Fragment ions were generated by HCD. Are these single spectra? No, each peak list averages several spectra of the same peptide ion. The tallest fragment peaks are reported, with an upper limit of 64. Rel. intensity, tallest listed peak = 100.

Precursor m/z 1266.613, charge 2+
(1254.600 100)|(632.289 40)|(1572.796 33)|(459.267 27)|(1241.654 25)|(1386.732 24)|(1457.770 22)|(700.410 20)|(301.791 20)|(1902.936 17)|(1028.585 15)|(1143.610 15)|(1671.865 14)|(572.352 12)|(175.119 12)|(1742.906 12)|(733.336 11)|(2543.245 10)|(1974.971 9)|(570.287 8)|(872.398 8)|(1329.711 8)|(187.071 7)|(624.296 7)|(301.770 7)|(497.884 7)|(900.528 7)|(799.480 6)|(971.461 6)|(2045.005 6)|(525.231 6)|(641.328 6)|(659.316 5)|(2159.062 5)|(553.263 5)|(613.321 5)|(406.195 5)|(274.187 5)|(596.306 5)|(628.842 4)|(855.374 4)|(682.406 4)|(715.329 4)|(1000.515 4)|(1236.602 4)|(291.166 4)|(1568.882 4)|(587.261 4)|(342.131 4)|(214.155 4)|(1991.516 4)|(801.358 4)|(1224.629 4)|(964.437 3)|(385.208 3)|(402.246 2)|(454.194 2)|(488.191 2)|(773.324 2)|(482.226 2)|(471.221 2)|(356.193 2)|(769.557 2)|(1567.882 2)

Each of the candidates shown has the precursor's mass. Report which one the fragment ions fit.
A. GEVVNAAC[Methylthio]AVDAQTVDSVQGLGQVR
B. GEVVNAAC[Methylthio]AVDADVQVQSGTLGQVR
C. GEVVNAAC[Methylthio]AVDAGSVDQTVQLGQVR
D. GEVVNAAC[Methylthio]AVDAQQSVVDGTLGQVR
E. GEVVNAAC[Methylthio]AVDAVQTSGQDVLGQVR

C, GEVVNAAC[Methylthio]AVDAGSVDQTVQLGQVR.

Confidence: 0.99
Fragment assignments: 175.119 (y1), 274.187 (y2), 402.246 (y3), 459.267 (y4), 572.352 (y5), 700.410 (y6), 799.480 (y7), 900.528 (y8), 1028.585 (y9), 1143.610 (y10), 1329.711 (y12), 1386.732 (y13), 1457.770 (y14), 1572.796 (y15), 1671.865 (y16), 1742.906 (y17), 187.071 (b2), 385.208 (b4), 570.287 (b6), 641.328 (b7), 482.226 (b5-17), 553.263 (b6-17), 624.296 (b7-17), 356.193 (internal VNAA)